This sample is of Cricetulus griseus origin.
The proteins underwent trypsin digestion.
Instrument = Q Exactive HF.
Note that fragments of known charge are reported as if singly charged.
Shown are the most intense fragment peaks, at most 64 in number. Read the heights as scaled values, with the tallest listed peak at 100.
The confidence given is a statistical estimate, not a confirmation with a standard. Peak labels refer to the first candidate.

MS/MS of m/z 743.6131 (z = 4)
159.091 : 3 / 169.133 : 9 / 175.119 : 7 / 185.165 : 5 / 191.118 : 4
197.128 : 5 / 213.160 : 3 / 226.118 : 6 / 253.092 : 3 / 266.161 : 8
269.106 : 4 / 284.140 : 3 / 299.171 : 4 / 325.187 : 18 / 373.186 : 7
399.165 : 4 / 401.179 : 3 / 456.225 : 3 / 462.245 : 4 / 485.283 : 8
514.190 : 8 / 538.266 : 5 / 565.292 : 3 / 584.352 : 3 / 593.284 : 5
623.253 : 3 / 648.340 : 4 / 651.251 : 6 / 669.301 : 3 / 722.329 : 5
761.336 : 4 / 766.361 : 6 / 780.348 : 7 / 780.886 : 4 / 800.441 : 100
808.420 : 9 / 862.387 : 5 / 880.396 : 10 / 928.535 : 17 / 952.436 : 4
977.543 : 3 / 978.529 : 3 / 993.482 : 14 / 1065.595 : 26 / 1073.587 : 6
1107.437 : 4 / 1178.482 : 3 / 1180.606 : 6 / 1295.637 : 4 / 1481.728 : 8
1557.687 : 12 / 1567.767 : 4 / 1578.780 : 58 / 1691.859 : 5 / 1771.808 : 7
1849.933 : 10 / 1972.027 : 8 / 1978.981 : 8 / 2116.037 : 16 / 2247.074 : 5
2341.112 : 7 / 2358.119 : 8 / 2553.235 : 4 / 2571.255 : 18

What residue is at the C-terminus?
R (arginine).

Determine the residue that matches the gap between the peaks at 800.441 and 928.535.
The peaks are 128.094 apart, matching lysine (K) with residue mass 128.095.

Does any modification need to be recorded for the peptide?
Yes (cyclisation to pyroglutamate on the N-terminus).

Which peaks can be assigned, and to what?
m/z 175.119: y1+
m/z 462.245: y3+
m/z 800.441: y6+
m/z 928.535: y7+
m/z 1065.595: y8+
m/z 1295.637: y10+
m/z 1481.728: y11+
m/z 1578.780: y12+
m/z 1691.859: y13+
m/z 1849.933: y15+
m/z 1978.981: y16+
m/z 2116.037: y17+
m/z 2247.074: y18+
m/z 2571.255: y21+
m/z 401.179: b4+
m/z 780.886: y12-H2O++
m/z 2358.119: y19-NH3+
m/z 2553.235: y21-H2O+
m/z 226.118: a3+
m/z 373.186: a4+
m/z 169.133: internal PV-CO
m/z 197.128: internal PV
m/z 253.092: internal DH
m/z 266.161: internal HK
m/z 269.106: internal MH
m/z 284.140: internal PW
m/z 325.187: internal PVQ
m/z 399.165: internal PWD
m/z 456.225: internal PVQM
m/z 514.190: internal PWDD
m/z 593.284: internal PVQMH
m/z 651.251: internal PWDDH
m/z 722.329: internal PVQMHE
m/z 159.091: Imm-W

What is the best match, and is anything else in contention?
- [-17.0265]-QAAFPVQMHESALPWDDHKPQITWR [99%]

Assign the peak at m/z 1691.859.
The peak at m/z 1691.859 belongs to y13+, i.e. the last 13 residues (LPWDDHKPQITWR), charge 1+.

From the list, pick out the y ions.
y1, y3, y6, y7, y8, y10, y11, y12, y13, y15, y16, y17, y18 and y21.

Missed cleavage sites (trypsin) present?
There are none.